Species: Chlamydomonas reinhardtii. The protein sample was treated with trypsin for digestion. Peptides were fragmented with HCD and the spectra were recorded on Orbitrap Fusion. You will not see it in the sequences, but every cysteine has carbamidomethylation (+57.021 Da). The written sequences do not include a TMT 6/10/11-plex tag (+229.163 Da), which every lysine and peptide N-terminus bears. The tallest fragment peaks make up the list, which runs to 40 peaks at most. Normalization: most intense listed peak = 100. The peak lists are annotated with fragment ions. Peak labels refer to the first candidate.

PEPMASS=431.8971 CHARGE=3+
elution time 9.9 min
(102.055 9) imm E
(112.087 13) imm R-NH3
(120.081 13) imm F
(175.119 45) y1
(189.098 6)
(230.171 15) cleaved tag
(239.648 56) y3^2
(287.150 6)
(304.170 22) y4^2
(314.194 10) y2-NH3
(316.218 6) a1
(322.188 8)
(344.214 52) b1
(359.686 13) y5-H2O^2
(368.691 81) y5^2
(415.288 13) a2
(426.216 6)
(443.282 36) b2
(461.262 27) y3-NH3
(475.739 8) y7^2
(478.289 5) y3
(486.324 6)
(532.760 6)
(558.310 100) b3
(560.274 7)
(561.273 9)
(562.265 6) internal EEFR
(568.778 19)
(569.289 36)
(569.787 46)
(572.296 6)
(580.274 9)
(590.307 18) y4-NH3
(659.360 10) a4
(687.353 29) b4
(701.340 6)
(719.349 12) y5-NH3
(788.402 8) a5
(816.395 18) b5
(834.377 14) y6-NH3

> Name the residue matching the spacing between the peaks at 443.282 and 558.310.
The spacing comes out at 115.028. That corresponds to aspartate (D), residue mass 115.027.

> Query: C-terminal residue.
R, that is, arginine.

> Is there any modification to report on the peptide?
None.

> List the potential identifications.
NVDEEFRR - very strong, 99%